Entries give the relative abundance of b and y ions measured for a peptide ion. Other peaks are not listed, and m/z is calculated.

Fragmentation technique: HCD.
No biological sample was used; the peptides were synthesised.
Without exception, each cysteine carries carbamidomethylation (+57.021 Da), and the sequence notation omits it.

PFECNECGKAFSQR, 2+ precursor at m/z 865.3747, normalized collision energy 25
175.119 [1571] [y1]
245.128 [1951] [b2]
303.178 [844] [y2]
374.171 [2991] [b3]
390.210 [4468] [y3]
534.202 [1543] [b4]
537.278 [4241] [y4]
608.315 [6465] [y5]
648.245 [1145] [b5]
678.793 [4370] [y11 2+]
743.314 [10000] [y12 2+]
777.287 [2130] [b6]
793.432 [3074] [y7]
816.848 [5830] [y13 2+]
937.318 [779] [b7]
953.462 [4001] [y8]
1082.505 [2546] [y9]
1122.434 [3201] [b9]
1193.471 [1333] [b10]
1196.548 [2991] [y10]
1340.540 [3530] [b11]
1356.578 [4102] [y11]
1485.621 [2218] [y12]

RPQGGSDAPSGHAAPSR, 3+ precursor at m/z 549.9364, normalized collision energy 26
175.119 [234] [y1]
254.161 [103] [b2]
319.672 [1857] [y6 2+]
348.183 [969] [y7 2+]
349.664 [240] [b7 2+]
359.204 [1179] [y3]
385.183 [433] [b8 2+]
391.699 [104] [y8 2+]
430.241 [2147] [y4]
433.709 [138] [b9 2+]
440.225 [3506] [y9 2+]
475.744 [10000] [y10 2+]
501.278 [3352] [y5]
574.266 [2876] [b12 2+]
609.784 [2096] [b13 2+]
638.337 [778] [y6]
645.303 [1107] [b14 2+]
695.358 [602] [y7]
698.322 [6387] [b7]
737.345 [120] [b16 2+]
746.350 [548] [y16 2+]
769.359 [2966] [b8]
782.390 [947] [y8]
879.443 [752] [y9]
953.444 [327] [b10]
1010.465 [1384] [b11]

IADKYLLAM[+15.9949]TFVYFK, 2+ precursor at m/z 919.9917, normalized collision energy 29
147.113 [3660] [y1]
185.128 [1930] [b2]
294.181 [7041] [y2]
300.155 [2625] [b3]
428.250 [5513] [b4]
457.245 [8027] [y3]
556.313 [2976] [y4]
568.805 [1172] [b10 2+]
591.314 [10000] [b5]
703.381 [2305] [y5]
704.398 [9219] [b6]
770.418 [3545] [y12 2+]
804.429 [2356] [y6]
817.482 [5518] [b7]
827.931 [2308] [y13 2+]
863.450 [1840] [y14 2+]
951.464 [2673] [y7]
1022.502 [8862] [y8]
1135.586 [9648] [y9]
1136.602 [3691] [b10]
1248.670 [7832] [y10]
1283.670 [1097] [b11]
1382.739 [2162] [b12]
1411.733 [5205] [y11]
1545.802 [731] [b13]
1654.855 [555] [y13]

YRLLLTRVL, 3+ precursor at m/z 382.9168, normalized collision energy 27
132.102 [2854] [y1]
217.132 [301] [b3 2+]
231.170 [311] [y2]
320.172 [1948] [b2]
387.271 [665] [y3]
433.256 [5303] [b3]
458.790 [389] [b7 2+]
488.319 [10000] [y4]
492.340 [618] [y8 2+]
546.340 [6826] [b4]
601.403 [6011] [y5]
659.424 [562] [b5]

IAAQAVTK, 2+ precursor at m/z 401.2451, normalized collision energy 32
147.113 [2507] [y1]
185.128 [6729] [b2]
248.160 [6123] [y2]
347.229 [3176] [y3]
418.266 [4656] [y4]
546.325 [1670] [y5]
617.362 [8843] [y6]
688.399 [10000] [y7]

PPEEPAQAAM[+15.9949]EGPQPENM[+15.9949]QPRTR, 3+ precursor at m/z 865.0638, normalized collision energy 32
175.119 [2395] [y1]
195.113 [2524] [b2]
265.164 [1002] [y4 2+]
276.167 [726] [y2]
324.155 [4045] [b3]
329.193 [507] [y5 2+]
402.711 [559] [y6 2+]
453.198 [10000] [b4]
459.732 [1266] [y7 2+]
572.780 [2018] [y9 2+]
685.336 [930] [y11 2+]
713.846 [6221] [y12 2+]
749.346 [1364] [b7]
778.368 [1159] [y13 2+]
820.384 [2333] [b8]
851.885 [859] [y14 2+]
887.404 [2076] [y15 2+]
891.421 [3989] [b9]
922.923 [1718] [y16 2+]
986.952 [586] [y17 2+]
1070.997 [5708] [y19 2+]
1135.518 [1770] [y20 2+]
1159.512 [1005] [b21 2+]
1167.499 [1204] [b11]
1200.039 [1148] [y21 2+]
1248.566 [2175] [y22 2+]